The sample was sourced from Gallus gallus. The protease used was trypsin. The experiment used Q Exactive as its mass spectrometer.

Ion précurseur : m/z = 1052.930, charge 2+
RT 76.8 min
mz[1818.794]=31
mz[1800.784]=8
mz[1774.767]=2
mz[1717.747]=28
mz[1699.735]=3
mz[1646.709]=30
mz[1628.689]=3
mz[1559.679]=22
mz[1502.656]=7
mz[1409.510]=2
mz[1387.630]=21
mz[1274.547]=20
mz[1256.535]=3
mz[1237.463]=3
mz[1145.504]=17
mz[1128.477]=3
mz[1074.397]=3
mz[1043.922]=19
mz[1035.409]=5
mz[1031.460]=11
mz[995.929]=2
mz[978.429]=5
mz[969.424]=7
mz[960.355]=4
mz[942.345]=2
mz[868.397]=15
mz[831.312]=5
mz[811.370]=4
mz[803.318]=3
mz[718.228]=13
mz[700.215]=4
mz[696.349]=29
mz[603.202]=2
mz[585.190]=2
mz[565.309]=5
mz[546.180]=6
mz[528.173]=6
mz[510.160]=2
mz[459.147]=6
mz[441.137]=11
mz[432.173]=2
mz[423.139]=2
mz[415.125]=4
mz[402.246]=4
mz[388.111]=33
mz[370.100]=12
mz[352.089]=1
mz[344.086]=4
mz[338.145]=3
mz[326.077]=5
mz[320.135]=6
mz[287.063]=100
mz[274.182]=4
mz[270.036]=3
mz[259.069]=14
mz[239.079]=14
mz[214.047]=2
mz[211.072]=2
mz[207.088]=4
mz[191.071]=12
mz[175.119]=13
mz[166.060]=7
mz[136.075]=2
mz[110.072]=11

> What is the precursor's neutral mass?
That works out to 2103.845 Da: (m/z − 1.00728) × 2.

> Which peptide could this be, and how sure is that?
C[+45.9877]HTASGDIENYGDMYQVR [firm, 99%]

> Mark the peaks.
Imm-H = 110.072, Imm-Y = 136.075, y1 = 175.119, a2 = 259.069, b2 = 287.063, b3-H2O = 370.100, b3 = 388.111, y3 = 402.246, b4-H2O = 441.137, b4 = 459.147, b5-H2O = 528.173, b5 = 546.180, y4 = 565.309, b6-H2O = 585.190, b6 = 603.202, y5 = 696.349, b7-H2O = 700.215, b7 = 718.228, a8 = 803.318, y6 = 811.370, b8 = 831.312, y7 = 868.397, b9-H2O = 942.345, b9 = 960.355, y17-H2O++ = 969.424, y17++ = 978.429, y8 = 1031.460, precursor-H2O++ = 1043.922, b10 = 1074.397, y9-NH3 = 1128.477, y9 = 1145.504, b11 = 1237.463, y10-H2O = 1256.535, y10 = 1274.547, y11 = 1387.630, b13 = 1409.510, y12 = 1502.656, y13 = 1559.679, y14-H2O = 1628.689, y14 = 1646.709, y15-H2O = 1699.735, y15 = 1717.747, y16-H2O = 1800.784, y16 = 1818.794